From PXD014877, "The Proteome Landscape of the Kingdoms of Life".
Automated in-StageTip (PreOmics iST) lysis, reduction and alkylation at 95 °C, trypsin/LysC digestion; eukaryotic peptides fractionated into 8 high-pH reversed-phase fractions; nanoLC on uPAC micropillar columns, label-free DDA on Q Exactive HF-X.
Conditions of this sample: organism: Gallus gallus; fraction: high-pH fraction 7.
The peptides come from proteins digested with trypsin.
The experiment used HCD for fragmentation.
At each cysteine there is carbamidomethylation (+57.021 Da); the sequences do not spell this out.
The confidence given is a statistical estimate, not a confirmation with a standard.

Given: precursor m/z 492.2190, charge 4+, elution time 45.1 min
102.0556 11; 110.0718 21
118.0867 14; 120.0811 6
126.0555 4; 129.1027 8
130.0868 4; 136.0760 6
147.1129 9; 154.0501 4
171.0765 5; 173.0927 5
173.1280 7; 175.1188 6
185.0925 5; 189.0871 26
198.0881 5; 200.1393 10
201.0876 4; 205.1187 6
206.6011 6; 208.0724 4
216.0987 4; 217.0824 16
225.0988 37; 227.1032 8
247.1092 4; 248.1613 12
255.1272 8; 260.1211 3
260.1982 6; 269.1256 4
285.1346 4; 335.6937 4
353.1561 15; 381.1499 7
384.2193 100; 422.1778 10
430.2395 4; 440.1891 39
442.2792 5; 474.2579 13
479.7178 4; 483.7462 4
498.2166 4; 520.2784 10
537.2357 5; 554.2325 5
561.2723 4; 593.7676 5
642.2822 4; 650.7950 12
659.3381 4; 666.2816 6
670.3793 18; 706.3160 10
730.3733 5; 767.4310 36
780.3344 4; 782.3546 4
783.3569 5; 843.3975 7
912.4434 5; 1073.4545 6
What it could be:
#1 SHQSPENLDDHREDTSV - 99%
Modified residues: none; Monoisotopic mass: 1964.8460 Da; Precursor mass error: +0.4 ppm; Share of listed intensity explained: 35%; Bond coverage: 12 of 16; Precursor neutral mass: 1964.847 Da
What each peak is: 118.09 = y1; 205.12 = y2; 843.40 = y7; 479.72 = y8++; 1073.45 = y9; 593.77 = y10++; 650.80 = y11++; 225.10 = b2; 353.16 = b3; 440.19 = b4; 537.24 = b5; 269.13 = b5++; 666.28 = b6; 780.33 = b7; 554.23 = b14+++; 642.28 = y11-NH3++; 706.32 = y12-H2O++; 422.18 = b4-H2O; 260.12 = b5-H2O++; 102.06 = immonium E; 110.07 = immonium H